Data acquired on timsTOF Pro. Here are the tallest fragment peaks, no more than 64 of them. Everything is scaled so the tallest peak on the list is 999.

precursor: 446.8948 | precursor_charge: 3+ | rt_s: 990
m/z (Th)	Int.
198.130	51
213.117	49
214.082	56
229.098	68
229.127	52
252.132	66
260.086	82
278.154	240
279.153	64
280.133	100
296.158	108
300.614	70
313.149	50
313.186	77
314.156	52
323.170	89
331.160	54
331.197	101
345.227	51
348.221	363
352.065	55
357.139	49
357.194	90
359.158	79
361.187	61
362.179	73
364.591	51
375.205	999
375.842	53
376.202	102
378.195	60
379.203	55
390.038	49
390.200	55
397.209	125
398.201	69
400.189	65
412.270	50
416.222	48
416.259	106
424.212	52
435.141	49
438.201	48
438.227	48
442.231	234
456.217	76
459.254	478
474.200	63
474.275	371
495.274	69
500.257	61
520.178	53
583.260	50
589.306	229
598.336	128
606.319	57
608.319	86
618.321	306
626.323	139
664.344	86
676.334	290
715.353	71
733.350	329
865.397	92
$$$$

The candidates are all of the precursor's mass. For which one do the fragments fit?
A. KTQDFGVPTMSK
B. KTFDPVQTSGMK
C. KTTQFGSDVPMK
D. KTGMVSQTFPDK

(C)
Matching b and y ions: 0 for A, 2 for B, 10 for C and 0 for D.

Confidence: confident, 99%
Annotated peaks:
229.127	y4-NH3^2+
260.086	int. GSD
278.154	y2
313.149	int. TTQ-H2O
313.186	b3-H2O
323.170	b6-H2O^2+
331.160	int. TTQ
331.197	b3
357.194	y3-H2O
359.158	int. GSDV
375.205	y3
442.231	b4-NH3
459.254	b4
474.275	y4
589.306	y5
606.319	b5
676.334	y6
715.353	y7-H2O
733.350	y7
865.397	b8